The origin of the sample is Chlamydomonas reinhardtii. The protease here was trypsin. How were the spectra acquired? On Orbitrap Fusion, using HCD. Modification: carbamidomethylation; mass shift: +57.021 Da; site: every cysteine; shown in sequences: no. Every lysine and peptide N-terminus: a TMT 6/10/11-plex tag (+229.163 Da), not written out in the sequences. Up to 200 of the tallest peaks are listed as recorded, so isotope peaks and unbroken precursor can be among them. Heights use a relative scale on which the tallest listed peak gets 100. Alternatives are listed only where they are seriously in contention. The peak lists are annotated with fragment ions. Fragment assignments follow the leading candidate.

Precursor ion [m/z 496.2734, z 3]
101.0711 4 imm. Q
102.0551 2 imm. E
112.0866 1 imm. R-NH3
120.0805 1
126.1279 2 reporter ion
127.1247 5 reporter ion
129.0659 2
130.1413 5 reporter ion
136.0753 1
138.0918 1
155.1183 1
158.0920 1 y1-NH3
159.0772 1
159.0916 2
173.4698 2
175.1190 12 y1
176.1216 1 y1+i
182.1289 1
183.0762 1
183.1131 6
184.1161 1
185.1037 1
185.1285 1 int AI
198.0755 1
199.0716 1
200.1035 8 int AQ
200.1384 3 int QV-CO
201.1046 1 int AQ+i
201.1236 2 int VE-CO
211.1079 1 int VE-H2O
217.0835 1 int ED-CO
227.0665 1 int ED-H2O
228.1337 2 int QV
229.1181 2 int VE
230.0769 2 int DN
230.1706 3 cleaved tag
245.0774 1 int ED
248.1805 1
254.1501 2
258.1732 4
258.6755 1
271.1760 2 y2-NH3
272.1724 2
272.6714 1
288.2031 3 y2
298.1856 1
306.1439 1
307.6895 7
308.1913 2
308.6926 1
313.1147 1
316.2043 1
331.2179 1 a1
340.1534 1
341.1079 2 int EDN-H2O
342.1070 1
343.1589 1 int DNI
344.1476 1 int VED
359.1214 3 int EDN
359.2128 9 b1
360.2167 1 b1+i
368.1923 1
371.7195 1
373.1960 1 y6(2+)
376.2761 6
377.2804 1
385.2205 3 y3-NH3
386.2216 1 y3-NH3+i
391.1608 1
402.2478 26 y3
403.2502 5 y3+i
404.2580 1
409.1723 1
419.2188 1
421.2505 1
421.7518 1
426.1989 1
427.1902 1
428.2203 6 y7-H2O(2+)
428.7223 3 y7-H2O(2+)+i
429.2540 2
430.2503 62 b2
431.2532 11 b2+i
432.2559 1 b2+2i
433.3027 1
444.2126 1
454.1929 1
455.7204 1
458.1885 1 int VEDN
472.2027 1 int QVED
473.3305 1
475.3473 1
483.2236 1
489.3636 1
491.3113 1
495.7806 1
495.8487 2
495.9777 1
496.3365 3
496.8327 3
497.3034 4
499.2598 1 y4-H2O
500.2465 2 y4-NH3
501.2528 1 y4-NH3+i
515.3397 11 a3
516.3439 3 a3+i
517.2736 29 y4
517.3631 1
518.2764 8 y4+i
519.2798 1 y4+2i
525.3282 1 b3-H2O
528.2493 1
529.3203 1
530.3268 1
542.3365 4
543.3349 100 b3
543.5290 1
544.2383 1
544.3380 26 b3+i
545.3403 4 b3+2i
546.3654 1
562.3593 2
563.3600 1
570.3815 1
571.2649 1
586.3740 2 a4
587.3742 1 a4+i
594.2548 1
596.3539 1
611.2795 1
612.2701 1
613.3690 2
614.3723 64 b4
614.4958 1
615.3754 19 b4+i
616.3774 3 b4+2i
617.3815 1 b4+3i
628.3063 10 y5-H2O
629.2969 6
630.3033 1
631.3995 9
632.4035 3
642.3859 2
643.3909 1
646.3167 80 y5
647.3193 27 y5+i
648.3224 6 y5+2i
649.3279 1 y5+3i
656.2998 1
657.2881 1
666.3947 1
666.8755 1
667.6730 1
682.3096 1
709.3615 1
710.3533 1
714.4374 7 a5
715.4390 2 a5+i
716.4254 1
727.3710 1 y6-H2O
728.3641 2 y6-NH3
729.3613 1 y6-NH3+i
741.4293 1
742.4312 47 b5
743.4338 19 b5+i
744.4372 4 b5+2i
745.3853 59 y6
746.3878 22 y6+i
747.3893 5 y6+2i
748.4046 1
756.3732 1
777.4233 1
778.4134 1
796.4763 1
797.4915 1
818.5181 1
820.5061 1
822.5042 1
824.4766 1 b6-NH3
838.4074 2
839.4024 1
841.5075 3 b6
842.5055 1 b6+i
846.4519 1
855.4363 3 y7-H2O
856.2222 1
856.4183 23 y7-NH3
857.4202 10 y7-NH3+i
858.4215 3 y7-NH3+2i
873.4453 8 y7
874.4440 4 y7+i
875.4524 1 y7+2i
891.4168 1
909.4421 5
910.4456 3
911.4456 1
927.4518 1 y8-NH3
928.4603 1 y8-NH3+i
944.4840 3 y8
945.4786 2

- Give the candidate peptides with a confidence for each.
  1) EAIAQVEDNIR - 99%

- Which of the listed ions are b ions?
  b1, b2, b3, b4, b5 and b6.

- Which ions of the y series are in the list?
  y1, y2, y3, y4, y5, y6, y7 and y8.

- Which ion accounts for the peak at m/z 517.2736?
  The peak at m/z 517.2736 is assigned to y4, which represents the last 4 residues (DNIR), charge 1+.